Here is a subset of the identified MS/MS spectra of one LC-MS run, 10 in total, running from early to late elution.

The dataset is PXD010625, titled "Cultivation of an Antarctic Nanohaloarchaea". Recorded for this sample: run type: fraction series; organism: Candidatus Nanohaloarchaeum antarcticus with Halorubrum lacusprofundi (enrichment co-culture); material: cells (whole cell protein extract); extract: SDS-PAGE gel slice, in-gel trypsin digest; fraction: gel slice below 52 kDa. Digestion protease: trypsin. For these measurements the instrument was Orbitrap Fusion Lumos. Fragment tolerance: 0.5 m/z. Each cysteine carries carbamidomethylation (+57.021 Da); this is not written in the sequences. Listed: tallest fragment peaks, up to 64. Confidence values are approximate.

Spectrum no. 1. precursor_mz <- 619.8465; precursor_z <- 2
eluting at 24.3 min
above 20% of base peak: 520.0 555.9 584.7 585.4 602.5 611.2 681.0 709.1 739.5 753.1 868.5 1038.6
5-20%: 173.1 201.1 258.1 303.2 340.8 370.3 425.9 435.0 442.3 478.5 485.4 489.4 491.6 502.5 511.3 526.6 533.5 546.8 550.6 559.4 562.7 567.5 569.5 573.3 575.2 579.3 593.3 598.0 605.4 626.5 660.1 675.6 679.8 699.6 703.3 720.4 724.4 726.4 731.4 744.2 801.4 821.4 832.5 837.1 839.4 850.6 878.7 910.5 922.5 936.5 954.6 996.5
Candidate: TVGIEHLADRK [0.99]
Order not fixed by the main ion series: none
Fragment matches: 173.1: a2 | 201.1: b2 | 258.1: b3 | 303.2: y2 | 370.3: y6 2+ | 435.0: y7 2+ | 489.4: y4 | 491.6: y8 2+ | 520.0: y9 2+ | 546.8: b10 2+ | 569.5: y10 2+ | 602.5: y5 | 611.2: prec-H2O 2+ | 739.5: y6 | 821.4: b8 | 868.5: y7 | 936.5: b9 | 1038.6: y9

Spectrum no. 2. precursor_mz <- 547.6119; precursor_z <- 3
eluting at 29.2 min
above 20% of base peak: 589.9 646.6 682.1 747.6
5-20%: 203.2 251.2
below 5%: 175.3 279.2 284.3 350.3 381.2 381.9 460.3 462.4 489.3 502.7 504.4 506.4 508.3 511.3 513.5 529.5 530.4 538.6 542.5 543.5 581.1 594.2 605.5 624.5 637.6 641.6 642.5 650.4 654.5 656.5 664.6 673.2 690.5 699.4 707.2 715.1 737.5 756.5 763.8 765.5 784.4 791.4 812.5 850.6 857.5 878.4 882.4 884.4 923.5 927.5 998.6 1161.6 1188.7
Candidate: FMAISSQDRVPYAR [0.99]
Order not fixed by the main ion series: S5-D8, R9-V10, P11-R14
Fragment matches: 251.2: a2 | 279.2: b2 | 350.3: b3 | 381.2: y6 2+ | 506.4: y4 | 589.9: y10 2+ | 646.6: y11 2+ | 673.2: y12-H2O 2+ | 682.1: y12 2+ | 747.6: y13 2+

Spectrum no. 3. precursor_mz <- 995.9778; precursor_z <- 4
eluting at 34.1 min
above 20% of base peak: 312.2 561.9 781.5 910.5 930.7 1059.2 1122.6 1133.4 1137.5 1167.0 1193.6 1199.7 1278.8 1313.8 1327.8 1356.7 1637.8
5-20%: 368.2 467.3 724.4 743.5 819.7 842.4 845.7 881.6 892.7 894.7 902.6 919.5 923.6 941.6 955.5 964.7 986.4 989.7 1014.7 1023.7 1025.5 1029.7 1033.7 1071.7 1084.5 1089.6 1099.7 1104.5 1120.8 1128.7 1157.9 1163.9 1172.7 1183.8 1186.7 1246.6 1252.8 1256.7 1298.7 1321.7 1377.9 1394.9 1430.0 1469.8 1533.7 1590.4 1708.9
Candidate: AGVGTVVFASSNHVVGMYETEHAPALYAPDEGPTVDHR [0.99]
Order not fixed by the main ion series: A1-V7, S10-N12, G16-E21, P24-A25, P33-D36, H37-R38
Fragment matches: 312.2: y2 | 368.2: b5-H2O | 467.3: b6-H2O | 561.9: y10 2+ | 724.4: y6 | 781.5: y7 | 819.7: y15 2+ | 910.5: y8 | 923.6: y17 2+ | 964.7: y26 3+ | 986.4: b29 3+ | 1025.5: y9 | 1029.7: y19-H2O 2+ | 1084.5: y30 3+ | 1104.5: y10-H2O | 1122.6: y10 | 1133.4: y31 3+ | 1137.5: b22 2+ | 1172.7: b23 2+ | 1193.6: y11 | 1199.7: y33 3+ or a13 | 1256.7: b25 2+ | 1278.8: y23 2+ | 1327.8: y24 2+ | 1356.7: y12 | 1377.9: y25 2+ | 1394.9: b27 2+ | 1469.8: y13 | 1590.4: y29 2+ | 1637.8: y15 | 1708.9: y16

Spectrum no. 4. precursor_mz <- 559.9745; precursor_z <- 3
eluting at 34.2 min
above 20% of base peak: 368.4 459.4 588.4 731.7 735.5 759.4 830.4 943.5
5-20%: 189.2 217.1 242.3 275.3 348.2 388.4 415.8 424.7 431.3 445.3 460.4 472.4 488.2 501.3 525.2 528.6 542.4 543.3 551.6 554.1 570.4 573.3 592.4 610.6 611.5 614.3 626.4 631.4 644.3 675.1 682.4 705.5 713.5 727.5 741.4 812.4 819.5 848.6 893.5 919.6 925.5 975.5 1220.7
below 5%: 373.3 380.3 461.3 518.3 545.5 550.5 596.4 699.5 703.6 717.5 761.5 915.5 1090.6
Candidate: SELKDADALFEALKK [0.99]
Order not fixed by the main ion series: S1-E2
Fragment matches: 189.2: a2 | 217.1: b2 | 275.3: y2 | 368.4: y6 2+ | 380.3: b7 2+ | 388.4: y3 | 415.8: b8 2+ or y7-H2O 2+ | 424.7: y7 2+ | 459.4: y4 | 472.4: b9 2+ | 488.2: y13 3+ | 554.1: prec-H2O 3+ | 570.4: y5-H2O | 573.3: b5 | 588.4: y5 | 610.6: b11 2+ or y11 2+ | 626.4: b6-H2O | 644.3: b6 | 675.1: y12 2+ | 717.5: y6-H2O | 731.7: y13 2+ | 735.5: y6 | 741.4: b7-H2O | 759.4: b7 | 812.4: b8-H2O | 830.4: b8 | 848.6: y7 | 919.6: y8 | 925.5: b9-H2O | 943.5: b9 | 1090.6: b10 | 1220.7: y11

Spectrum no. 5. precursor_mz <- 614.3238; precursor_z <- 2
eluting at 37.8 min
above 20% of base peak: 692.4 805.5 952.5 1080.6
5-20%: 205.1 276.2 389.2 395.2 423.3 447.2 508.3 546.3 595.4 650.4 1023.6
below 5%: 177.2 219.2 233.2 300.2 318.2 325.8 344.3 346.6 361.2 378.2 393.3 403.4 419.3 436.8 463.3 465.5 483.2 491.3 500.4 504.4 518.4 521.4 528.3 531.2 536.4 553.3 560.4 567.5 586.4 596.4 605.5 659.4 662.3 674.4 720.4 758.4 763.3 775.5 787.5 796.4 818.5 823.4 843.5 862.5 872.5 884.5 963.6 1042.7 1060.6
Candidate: FGAFLPSDFVK [0.99]
Order not fixed by the main ion series: F9-K11
Fragment matches: 205.1: b2 | 276.2: b3 | 393.3: y3 | 395.2: a4 | 403.4: y7 2+ | 423.3: b4 | 491.3: y4-NH3 | 508.3: y4 | 518.4: b5-H2O | 536.4: b5 | 595.4: y5 | 674.4: y6-H2O | 692.4: y6 | 720.4: b7 | 787.5: y7-H2O | 805.5: y7 | 952.5: y8 | 1023.6: y9 | 1080.6: y10

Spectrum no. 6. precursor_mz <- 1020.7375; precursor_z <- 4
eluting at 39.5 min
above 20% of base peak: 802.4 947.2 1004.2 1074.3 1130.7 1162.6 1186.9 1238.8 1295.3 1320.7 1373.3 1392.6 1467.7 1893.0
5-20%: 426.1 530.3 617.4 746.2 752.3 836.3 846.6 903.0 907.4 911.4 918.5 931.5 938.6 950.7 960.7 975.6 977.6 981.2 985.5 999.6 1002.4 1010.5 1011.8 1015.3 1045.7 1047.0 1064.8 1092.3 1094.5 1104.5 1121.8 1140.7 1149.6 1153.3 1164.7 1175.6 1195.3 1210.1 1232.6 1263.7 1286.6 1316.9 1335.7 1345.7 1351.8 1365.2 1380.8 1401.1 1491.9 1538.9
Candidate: IGKGEGYSDLEWGVLSELGAVDREAQSASGSEGQSPSGNR [0.99]
Order not fixed by the main ion series: I1-D9, L10-E11, A20-V21, R23-A25, S27-A28, S29-S31, G33-Q34, P36-R40
Fragment matches: 530.3: y5 | 617.4: y6 | 802.4: y8 | 846.6: b16 2+ | 903.0: y18 2+ | 907.4: b9 | 931.5: y9 | 960.7: y19 2+ | 1045.7: y21 2+ | 1074.3: y22 2+ | 1130.7: y23 2+ | 1149.6: b11 | 1162.6: y12 | 1195.3: y24 2+ | 1238.8: y25 2+ | 1295.3: y26 2+ | 1316.9: b25 2+ | 1320.7: y14 | 1335.7: b12 | 1373.3: y28 2+ | 1380.8: b26 2+ | 1392.6: b13 | 1491.9: b14

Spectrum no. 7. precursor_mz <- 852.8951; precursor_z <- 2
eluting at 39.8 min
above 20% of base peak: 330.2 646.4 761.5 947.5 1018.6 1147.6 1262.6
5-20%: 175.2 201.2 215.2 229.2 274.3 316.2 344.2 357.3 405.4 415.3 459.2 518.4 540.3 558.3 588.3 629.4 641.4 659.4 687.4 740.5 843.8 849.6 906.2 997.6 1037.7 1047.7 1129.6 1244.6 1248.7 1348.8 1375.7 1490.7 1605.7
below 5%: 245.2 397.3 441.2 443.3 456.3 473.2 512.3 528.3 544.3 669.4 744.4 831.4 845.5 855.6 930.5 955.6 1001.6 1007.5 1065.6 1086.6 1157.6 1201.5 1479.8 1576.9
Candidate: VDDLDEAWDQLMVR [0.99]
Order not fixed by the main ion series: none
Fragment matches: 175.2: y1 | 215.2: b2 | 274.3: y2 | 330.2: b3 | 405.4: y3 | 415.3: a4 | 443.3: b4 | 518.4: y4 | 540.3: b5-H2O | 558.3: b5 | 629.4: y5-NH3 | 646.4: y5 | 659.4: a6 | 669.4: b6-H2O | 687.4: b6 | 740.5: b7-H2O | 744.4: y6-NH3 | 761.5: y6 | 930.5: y7-NH3 | 947.5: y7 | 1001.6: y8-NH3 | 1018.6: y8 | 1129.6: y9-H2O | 1147.6: y9 | 1244.6: y10-H2O | 1262.6: y10 | 1375.7: y11 | 1490.7: y12 | 1605.7: y13

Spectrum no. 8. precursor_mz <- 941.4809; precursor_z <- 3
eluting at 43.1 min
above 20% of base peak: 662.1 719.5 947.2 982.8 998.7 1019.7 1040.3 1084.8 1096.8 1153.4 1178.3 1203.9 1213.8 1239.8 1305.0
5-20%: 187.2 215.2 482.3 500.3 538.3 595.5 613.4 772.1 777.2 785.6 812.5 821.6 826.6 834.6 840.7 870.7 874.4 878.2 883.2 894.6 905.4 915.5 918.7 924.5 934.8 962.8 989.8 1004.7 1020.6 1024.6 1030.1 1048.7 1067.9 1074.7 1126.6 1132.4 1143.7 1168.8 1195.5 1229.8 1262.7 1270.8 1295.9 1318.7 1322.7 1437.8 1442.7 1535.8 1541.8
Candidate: TLMATLIDAGALVDDGETLRLDESFR [0.99]
Order not fixed by the main ion series: T1-L2, M3-A4, L12-V13, G16-T18, L19-D22, E23-R26
Fragment matches: 187.2: a2 | 215.2: b2 | 500.3: b5-H2O | 538.3: y4 | 613.4: b6-H2O | 662.1: y11 2+ | 719.5: y12 2+ | 777.2: y13 2+ | 826.6: y14 2+ or y23 3+ | 883.2: y15 2+ | 894.6: b18 2+ | 905.4: y7-NH3 | 918.7: y16 2+ | 947.2: y17 2+ | 982.8: y18 2+ | 1040.3: y19 2+ | 1096.8: y20 2+ | 1153.4: y21 2+ | 1203.9: y22 2+ | 1270.8: b13 | 1295.9: y24-H2O 2+ | 1305.0: y24 2+ | 1322.7: y11 | 1437.8: y12 | 1535.8: y13-NH3

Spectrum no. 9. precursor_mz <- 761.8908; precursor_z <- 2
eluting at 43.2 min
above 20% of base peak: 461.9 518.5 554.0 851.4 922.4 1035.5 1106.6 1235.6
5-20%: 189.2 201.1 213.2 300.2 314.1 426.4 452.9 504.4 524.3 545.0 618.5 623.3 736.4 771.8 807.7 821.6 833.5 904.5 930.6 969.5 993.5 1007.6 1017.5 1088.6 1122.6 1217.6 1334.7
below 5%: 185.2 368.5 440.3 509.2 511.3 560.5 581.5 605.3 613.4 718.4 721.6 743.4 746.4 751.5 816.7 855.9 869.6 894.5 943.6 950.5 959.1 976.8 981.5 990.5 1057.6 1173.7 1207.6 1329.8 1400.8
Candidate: EHADAVIDALAEVIG [0.99]
Order not fixed by the main ion series: E1-A5, I14-G15
Fragment matches: 189.2: y2 | 426.4: b8 2+ | 461.9: b9 2+ | 518.5: b10 2+ | 524.3: b5 | 554.0: b11 2+ | 605.3: b6-H2O | 618.5: b12 2+ | 623.3: b6 | 718.4: b7-H2O | 736.4: b7 | 833.5: b8-H2O | 851.4: b8 | 894.5: a9 | 904.5: b9-H2O | 922.4: b9 | 981.5: y10-H2O | 1007.6: a10 | 1017.5: b10-H2O | 1035.5: b10 | 1088.6: b11-H2O | 1106.6: b11 | 1207.6: a12 | 1217.6: b12-H2O | 1235.6: b12 | 1334.7: b13

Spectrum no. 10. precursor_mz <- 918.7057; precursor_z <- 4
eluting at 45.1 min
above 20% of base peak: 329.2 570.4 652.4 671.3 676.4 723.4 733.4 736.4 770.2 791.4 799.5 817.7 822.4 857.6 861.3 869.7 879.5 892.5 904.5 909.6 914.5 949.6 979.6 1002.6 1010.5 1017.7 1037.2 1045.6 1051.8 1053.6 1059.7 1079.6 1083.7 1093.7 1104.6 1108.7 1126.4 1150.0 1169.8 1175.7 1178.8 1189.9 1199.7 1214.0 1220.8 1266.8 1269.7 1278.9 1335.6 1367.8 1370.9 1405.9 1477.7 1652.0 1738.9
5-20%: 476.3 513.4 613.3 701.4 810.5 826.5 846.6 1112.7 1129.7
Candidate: AAQDAGSFLAAIEAGLIDEDHVAADLGEVVAGEHPGR [0.99]
Order not fixed by the main ion series: A1-G6, S7-A10, A11-I12, E19-D20, H21-V22, L26-V29, G32-H34, P35-R37
Fragment matches: 329.2: y3 | 652.4: y6 | 723.4: y7 | 822.4: y8 | 857.6: y17 2+ | 904.5: y9-NH3 or a10 | 979.6: y19 2+ | 1037.2: y20 2+ | 1053.6: y31 3+ | 1093.7: y21 2+ | 1150.0: y22 2+ | 1178.8: y23 2+ | 1214.0: y24 2+ | 1220.8: y12 | 1269.7: y25-H2O 2+ | 1278.9: y25 2+ | 1335.6: y13 | 1370.9: y27 2+ | 1477.7: y15